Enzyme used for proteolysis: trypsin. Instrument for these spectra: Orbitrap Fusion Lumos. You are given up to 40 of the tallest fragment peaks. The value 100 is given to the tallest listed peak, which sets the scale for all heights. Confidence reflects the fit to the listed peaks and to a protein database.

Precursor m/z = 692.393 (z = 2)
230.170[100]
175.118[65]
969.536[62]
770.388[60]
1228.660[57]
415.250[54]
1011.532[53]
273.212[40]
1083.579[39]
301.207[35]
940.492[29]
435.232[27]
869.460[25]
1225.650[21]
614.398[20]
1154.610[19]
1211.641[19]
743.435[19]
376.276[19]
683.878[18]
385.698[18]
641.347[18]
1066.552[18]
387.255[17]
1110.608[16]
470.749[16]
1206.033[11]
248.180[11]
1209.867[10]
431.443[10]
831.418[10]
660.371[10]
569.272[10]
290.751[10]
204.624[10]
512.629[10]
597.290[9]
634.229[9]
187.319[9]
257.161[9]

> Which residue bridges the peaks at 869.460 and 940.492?
Here the gap is 71.032, a match for alanine (A) with its residue mass of 71.037.

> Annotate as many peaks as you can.
- 175.118: y1
- 230.170: cleaved tag
- 257.161: y2-NH3
- 273.212: a1
- 301.207: b1
- 387.255: a2
- 415.250: b2
- 597.290: int. PEEVAA
- 614.398: y6
- 641.347: b4
- 683.878: prec-NH3++
- 743.435: y7
- 770.388: b5
- 869.460: b6
- 940.492: b7
- 969.536: y9
- 1011.532: b8
- 1066.552: y10-NH3
- 1083.579: y10
- 1110.608: b9

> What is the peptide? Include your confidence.
[TMT6plex]-ANPEEVAAVVR
Match confidence: 99%

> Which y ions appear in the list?
y1, y6, y7, y9 and y10.

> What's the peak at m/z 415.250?
Assignment for m/z 415.250: b2, i.e. the first 2 residues (AN), charge 1+.

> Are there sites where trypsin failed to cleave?
No, none.